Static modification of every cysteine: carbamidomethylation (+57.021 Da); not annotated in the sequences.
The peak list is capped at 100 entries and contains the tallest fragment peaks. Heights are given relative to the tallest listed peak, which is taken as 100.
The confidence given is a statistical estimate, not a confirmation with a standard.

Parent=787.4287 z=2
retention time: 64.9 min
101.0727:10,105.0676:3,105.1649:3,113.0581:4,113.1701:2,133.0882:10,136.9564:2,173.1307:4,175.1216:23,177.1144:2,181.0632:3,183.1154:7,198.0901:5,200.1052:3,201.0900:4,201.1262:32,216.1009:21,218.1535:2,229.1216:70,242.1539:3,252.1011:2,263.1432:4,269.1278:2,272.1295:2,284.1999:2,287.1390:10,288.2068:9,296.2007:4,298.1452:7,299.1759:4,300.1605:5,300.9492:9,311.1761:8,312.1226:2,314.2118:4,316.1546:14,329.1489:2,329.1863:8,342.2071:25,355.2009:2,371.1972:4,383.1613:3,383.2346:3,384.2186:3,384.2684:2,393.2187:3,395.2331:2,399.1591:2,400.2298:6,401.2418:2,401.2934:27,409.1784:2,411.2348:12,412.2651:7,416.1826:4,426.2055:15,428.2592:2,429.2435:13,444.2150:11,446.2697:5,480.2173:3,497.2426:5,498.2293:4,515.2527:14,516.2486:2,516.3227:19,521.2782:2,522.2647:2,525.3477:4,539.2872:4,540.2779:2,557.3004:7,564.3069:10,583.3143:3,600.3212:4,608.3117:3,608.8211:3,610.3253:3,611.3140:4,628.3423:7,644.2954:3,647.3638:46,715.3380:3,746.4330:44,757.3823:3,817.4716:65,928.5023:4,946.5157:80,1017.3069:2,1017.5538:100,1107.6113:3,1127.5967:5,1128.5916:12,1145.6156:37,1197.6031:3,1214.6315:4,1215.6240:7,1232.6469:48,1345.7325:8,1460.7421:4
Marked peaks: 101.07: Q immonium, 175.12: y(1), 198.09: int(SQ-H2O), 200.11: int(QA), 201.09: int(AE), 201.13: a(2), 216.10: int(SQ), 229.12: b(2), 269.13: int(SQA-H2O), 272.13: int(AEA), 287.14: int(SQA), 288.21: y(2), 298.15: int(DLS-H2O), 300.16: int(EAV), 311.18: int(LSQ-H2O), 314.21: a(3), 316.15: int(DLS), 329.15: int(QAE), 329.19: int(LSQ), 342.21: b(3), 371.20: int(AEAV), 384.27: y(3)-NH3, 400.23: y(7)-H2O 2+, 401.24: a(4), 401.29: y(3), 416.18: int(SQAE), 429.24: b(4), 444.22: int(DLSQ), 516.32: y(4), 539.29: b(5)-H2O, 540.28: b(5)-NH3, 557.30: b(5), 564.31: y(10)-H2O 2+, 608.31: y(11)-NH3 2+, 610.33: b(6)-H2O, 611.31: b(6)-NH3, 628.34: b(6), 647.36: y(5), 746.43: y(6), 757.38: b(7), 817.47: y(7), 928.50: y(8)-H2O, 946.52: y(8), 1017.55: y(9), 1127.60: y(10)-H2O, 1128.59: y(10)-NH3, 1145.62: y(10), 1214.63: y(11)-H2O, 1215.62: y(11)-NH3, 1232.65: y(11), 1345.73: y(12)
Interpretation: IDLSQAEAVMDLIR
Confidence in the match: 99%
Theoretical neutral mass: 1572.8181 Da
Precursor error: +15.7 ppm
Bonds covered: 12 of 13
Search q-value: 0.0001
Stretches of unproven order: I1-D2

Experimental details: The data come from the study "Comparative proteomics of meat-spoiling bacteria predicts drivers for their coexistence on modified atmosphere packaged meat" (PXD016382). Recorded for this sample: material: bacterial cells; medium: meat simulation medium; time: exponential growth phase. The enzyme used for digestion was trypsin. Data were collected with HCD fragmentation on Q Exactive HF-X.